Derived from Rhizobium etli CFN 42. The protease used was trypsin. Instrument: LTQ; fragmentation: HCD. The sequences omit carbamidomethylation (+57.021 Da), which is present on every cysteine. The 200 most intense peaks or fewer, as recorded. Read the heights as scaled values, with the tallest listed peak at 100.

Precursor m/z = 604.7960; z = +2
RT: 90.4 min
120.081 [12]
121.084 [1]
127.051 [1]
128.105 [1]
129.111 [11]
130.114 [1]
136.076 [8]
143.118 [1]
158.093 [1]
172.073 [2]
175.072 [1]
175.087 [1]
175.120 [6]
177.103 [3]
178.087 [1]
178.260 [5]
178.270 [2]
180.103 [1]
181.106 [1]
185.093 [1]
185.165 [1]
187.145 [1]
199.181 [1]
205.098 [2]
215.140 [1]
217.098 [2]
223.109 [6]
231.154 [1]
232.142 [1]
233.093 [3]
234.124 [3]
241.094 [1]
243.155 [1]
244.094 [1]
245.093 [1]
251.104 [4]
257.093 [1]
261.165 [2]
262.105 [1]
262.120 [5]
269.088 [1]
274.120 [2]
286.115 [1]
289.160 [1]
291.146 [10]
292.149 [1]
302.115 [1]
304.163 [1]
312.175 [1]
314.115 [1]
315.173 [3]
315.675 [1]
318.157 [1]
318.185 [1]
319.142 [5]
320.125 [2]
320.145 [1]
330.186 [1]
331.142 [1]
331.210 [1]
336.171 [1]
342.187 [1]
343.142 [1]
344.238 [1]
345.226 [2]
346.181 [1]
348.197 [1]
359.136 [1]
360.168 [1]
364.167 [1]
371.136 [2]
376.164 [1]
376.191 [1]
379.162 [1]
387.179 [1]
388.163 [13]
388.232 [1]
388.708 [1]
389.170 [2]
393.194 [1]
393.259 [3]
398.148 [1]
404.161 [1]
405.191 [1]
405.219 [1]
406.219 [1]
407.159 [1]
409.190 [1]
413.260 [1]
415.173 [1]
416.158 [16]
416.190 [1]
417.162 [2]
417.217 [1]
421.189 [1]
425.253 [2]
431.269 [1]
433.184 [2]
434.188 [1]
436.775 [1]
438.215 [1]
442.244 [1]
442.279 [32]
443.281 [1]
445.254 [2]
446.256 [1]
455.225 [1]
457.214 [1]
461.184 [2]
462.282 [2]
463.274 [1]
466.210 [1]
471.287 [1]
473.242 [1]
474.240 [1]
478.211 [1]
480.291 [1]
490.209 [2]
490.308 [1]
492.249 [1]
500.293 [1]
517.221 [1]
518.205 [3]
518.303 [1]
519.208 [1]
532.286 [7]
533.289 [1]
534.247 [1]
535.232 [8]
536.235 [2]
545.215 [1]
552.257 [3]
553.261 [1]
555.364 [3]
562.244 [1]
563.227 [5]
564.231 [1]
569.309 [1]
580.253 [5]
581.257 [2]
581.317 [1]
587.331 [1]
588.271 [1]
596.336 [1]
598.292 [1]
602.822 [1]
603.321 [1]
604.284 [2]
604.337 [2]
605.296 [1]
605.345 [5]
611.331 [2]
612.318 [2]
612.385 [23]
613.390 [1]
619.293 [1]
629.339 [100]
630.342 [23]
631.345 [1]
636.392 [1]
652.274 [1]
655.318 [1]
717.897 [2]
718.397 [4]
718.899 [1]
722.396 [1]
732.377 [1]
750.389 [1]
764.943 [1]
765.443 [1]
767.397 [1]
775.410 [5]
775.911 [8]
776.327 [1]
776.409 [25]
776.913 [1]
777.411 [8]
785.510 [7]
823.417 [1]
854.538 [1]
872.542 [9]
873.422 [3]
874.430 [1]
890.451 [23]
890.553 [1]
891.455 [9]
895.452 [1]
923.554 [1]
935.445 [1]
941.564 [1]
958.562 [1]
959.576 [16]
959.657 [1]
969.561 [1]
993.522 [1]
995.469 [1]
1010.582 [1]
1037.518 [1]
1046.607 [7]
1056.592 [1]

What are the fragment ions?
175.120 = y1 +R; 331.210 = y3 +GV; 388.232 = y4 +G; 445.254 = y5 +G; 532.286 = y6 +S; 629.339 = y7 +P; 315.173 = y7(2+); 776.409 = y8 +F; 388.708 = y8(2+); 890.451 = y9 +N; 1037.518 = y10 +F; 172.073 = b3 +GGG; 319.142 = b4 +F; 433.184 = b5 +N; 580.253 = b6 +F; 158.093 = y1-NH3; 611.331 = y7-H2O; 612.318 = y7-NH3; 873.422 = y9-NH3; 415.173 = b5-H2O; 416.158 = b5-NH3; 562.244 = b6-H2O; 563.227 = b6-NH3; 291.146 = a4; 405.191 = a5; 552.257 = a6; 177.103 = int(GF-CO); 185.093 = int(PS); 205.098 = int(GF); 234.124 = int(FN-CO); 262.120 = int(FN); 376.164 = int(GGFN); 409.190 = int(FNF); 455.225 = int(PSGGGV); 466.210 = int(GFNF); 120.081 = imm(F); 121.084 = imm(F) 13C; 292.149 = a4 13C; 315.675 = y7(2+) 13C; 320.145 = b4 13C; 417.162 = b5-NH3 13C; 434.188 = b5 13C; 446.256 = y5 13C; 533.289 = y6 13C; 553.261 = a6 13C; 564.231 = b6-NH3 13C; 581.257 = b6 13C; 630.342 = y7 13C; 631.345 = y7 13C2; 777.411 = y8 13C; 874.430 = y9-NH3 13C; 891.455 = y9 13C

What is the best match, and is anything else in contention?
GGGFNFPSGGGVR
Conf.: near certain

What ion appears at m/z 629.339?
m/z 629.339 is y7: the last 7 residues (PSGGGVR), charge 1+.

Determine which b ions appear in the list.
b3, b4, b5 and b6.

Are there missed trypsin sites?
Zero.

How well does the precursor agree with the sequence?
Using the theoretical m/z of 604.7940, one obtains an error of +3.3 ppm.